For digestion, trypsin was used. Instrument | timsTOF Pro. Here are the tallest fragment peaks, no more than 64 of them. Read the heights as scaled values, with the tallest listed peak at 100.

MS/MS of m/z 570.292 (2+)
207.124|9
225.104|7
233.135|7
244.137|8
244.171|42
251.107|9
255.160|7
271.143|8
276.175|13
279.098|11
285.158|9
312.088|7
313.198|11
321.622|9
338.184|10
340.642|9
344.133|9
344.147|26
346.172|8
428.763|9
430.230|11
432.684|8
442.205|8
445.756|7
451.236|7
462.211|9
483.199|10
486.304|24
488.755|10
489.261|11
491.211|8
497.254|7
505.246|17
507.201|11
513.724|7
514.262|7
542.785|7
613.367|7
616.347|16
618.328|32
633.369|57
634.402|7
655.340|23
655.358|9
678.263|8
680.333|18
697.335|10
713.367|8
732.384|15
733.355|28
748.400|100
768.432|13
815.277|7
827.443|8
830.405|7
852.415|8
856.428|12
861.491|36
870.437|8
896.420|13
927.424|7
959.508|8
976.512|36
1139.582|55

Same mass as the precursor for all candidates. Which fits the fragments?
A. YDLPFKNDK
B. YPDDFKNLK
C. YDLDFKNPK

It is C, YDLDFKNPK.

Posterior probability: 0.99
Annotation:
486.304	y(4)
633.369	y(5)
748.400	y(6)
861.491	y(7)
976.512	y(8)
488.755	y(8)++
279.098	b(2)
507.201	b(4)
896.420	b(7)
616.347	y(5)-NH3
251.107	a(2)
1139.582	precursor
344.147	int DLD
491.211	int DLDF
489.261	y(8)++ isotope